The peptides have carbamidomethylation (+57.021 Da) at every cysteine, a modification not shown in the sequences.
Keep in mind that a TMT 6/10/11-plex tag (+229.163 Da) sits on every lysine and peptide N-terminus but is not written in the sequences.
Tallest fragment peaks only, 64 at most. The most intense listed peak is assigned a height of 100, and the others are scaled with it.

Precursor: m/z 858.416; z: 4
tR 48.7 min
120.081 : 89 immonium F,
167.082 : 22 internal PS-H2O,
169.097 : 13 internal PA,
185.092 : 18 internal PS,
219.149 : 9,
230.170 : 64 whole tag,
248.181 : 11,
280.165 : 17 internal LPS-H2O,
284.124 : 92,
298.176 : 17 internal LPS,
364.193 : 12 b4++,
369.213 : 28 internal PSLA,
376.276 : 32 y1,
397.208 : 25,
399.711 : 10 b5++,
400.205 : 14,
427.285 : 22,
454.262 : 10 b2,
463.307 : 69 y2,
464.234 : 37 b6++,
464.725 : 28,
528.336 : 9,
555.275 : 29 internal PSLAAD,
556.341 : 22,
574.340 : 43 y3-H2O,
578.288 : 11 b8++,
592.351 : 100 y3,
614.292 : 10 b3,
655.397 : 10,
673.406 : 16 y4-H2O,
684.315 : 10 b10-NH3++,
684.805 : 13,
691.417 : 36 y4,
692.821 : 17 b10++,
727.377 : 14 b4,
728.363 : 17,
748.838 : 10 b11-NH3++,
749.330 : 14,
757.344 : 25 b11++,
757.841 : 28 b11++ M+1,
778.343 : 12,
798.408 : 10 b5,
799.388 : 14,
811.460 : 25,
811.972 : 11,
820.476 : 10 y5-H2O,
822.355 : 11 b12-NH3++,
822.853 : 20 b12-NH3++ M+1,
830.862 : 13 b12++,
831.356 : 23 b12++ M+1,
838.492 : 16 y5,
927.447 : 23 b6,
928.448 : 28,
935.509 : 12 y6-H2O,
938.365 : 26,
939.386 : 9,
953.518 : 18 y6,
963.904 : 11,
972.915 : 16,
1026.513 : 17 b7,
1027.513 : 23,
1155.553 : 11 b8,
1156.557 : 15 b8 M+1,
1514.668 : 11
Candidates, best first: {"SHCIAEVENDEM[Oxidation]PAD[Dehydrated]LPSLAADFVESK": "35%", "SHCIAEVENDEM[Oxidation]PADLPS[Dehydrated]LAADFVESK": "35%", "SHCIAEVENDEM[Oxidation]PADLPSLAAD[Dehydrated]FVESK": "10%"}
The peaks do not settle the modification site.
Measured neutral mass: 3429.635 Da

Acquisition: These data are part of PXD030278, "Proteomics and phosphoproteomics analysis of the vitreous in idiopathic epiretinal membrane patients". The biological material was derived from Homo sapiens. The sample: material: vitreous humor. Proteolysis: trypsin. Instrument used: Orbitrap Exploris 480. Fragmentation used: HCD.